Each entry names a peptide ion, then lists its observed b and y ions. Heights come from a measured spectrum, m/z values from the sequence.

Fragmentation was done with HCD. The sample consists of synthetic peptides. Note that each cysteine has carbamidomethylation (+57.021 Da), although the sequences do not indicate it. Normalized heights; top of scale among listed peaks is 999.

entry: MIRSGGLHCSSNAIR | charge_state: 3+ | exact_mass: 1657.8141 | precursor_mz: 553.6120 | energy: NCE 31
944.437; 43 y(8)
852.451; 150 b(8)
807.378; 999 y(7)
764.394; 18 y(14)(2+)
715.392; 862 b(7)
707.852; 41 y(13)(2+)
686.316; 171 b(13)(2+)
650.798; 99 b(12)(2+)
647.347; 634 y(6)
602.308; 122 b(6)
593.776; 13 b(11)(2+)
560.315; 208 y(5)
550.260; 62 b(10)(2+)
506.744; 193 b(9)(2+)
473.283; 52 y(4)
472.722; 320 y(8)(2+)
426.729; 449 b(8)(2+)
404.193; 51 y(7)(2+)
401.233; 18 b(3)
359.240; 17 y(3)
245.132; 15 b(2)
175.119; 190 y(1)

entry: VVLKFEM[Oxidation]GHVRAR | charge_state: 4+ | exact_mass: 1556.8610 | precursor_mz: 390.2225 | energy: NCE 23
680.369; 13 y(11)(2+)
623.827; 119 y(10)(2+)
559.780; 416 y(9)(2+)
486.938; 517 y(12)(3+)
486.246; 54 y(8)(2+)
453.915; 999 y(11)(3+)
421.724; 26 y(7)(2+)
416.221; 193 y(10)(3+)
386.211; 2 b(10)(3+)
373.522; 5 y(9)(3+)
348.207; 11 y(6)(2+)
319.696; 2 y(5)(2+)
312.228; 1 b(3)
281.485; 1 y(7)(3+)
251.166; 1 y(4)(2+)
246.156; 1 y(2)
199.144; 80 b(2)
175.119; 4 y(1)

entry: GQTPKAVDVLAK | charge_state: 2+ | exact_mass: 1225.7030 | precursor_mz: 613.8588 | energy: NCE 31
1080.605; 107 b(11)
1041.630; 232 y(10)
1009.568; 191 b(10)
940.583; 999 y(9)
896.484; 459 b(9)
843.530; 152 y(8)
797.415; 364 b(8)
715.435; 341 y(7)
682.388; 59 b(7)
644.398; 100 y(6)
585.348; 9 y(11)(2+)
583.320; 56 b(6)
545.329; 113 y(5)
521.319; 379 y(10)(2+)
470.795; 756 y(9)(2+)
448.745; 45 b(9)(2+)
430.302; 356 y(4)
422.269; 99 y(8)(2+)
399.211; 40 b(8)(2+)
331.234; 176 y(3)
287.135; 308 b(3)
218.150; 584 y(2)
186.087; 650 b(2)
147.113; 411 y(1)

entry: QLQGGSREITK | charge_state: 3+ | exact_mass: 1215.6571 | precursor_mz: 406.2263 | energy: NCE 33
847.463; 407 y(8)
790.442; 111 y(7)
535.783; 167 b(10)(2+)
488.265; 217 y(9)(2+)
424.235; 999 y(8)(2+)
395.725; 128 y(7)(2+)
248.160; 536 y(2)
242.150; 114 b(2)
147.113; 994 y(1)

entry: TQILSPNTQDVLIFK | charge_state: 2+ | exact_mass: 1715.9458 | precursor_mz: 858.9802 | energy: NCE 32
1487.847; 34 y(13)
1374.763; 84 y(12)
1261.679; 152 y(11)
1197.611; 1 b(11)
1174.647; 220 y(10)
1098.543; 4 b(10)
1077.594; 19 y(9)
983.516; 2 b(9)
963.551; 22 y(8)
862.503; 16 y(7)
754.409; 3 b(7)
734.445; 25 y(6)
631.343; 21 y(11)(2+)
619.418; 50 y(5)
587.827; 50 y(10)(2+)
543.314; 23 b(5)
520.349; 66 y(4)
482.279; 1 y(8)(2+)
456.282; 37 b(4)
407.265; 31 y(3)
343.198; 392 b(3)
294.181; 97 y(2)
230.114; 999 b(2)
147.113; 26 y(1)

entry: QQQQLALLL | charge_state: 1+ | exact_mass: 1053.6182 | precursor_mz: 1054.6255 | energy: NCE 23
923.531; 763 b(8)
810.447; 999 b(7)
697.363; 457 b(6)
626.326; 241 b(5)

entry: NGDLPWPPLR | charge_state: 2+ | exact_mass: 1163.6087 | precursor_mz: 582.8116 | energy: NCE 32
1050.573; 10 y(9)
993.552; 31 y(8)
878.525; 79 y(7)
780.367; 2 b(7)
765.441; 999 y(6)
683.315; 7 b(6)
668.388; 100 y(5)
497.235; 13 b(5)
482.309; 509 y(4)
439.766; 16 y(7)(2+)
400.183; 52 b(4)
385.256; 47 y(3)
383.224; 106 y(6)(2+)
334.698; 6 y(5)(2+)
288.203; 5 y(2)
287.099; 511 b(3)
175.119; 31 y(1)
172.072; 301 b(2)